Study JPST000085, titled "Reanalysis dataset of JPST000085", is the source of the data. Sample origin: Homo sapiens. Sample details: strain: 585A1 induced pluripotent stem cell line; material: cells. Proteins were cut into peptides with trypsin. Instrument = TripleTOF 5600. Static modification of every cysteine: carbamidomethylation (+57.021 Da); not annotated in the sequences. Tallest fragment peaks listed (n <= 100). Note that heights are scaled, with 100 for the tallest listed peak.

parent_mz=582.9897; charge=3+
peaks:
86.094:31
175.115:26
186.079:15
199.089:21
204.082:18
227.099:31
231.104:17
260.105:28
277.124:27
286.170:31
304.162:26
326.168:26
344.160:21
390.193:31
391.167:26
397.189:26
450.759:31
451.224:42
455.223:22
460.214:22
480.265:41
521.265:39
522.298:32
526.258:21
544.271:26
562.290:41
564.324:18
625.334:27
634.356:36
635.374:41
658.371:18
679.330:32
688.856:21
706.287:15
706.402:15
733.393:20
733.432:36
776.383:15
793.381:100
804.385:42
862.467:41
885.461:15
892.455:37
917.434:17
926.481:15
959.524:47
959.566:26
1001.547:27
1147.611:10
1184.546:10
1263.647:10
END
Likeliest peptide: EFITALIPEVILCTK - 99%
Modified residues: only the fixed ones
Formula: C81H135N17O23S
Monoisotopic mass: 1745.9637 Da
Precursor mass error: -9.4 ppm
Intensity explained: 30%
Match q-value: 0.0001
From protein: RRP12-like protein (RRP12, Q5JTH9)
Position in protein: 853-867
Protein's organism: Homo sapiens
Peak annotations:
521.265  y4
634.356  y5
733.432  y6
862.467  y7
959.524  y8
480.265  y8(2+)
277.124  b2
562.290  b5
391.167  y3-17
544.271  b5-18
326.168  internal PEV
86.094  immonium L/I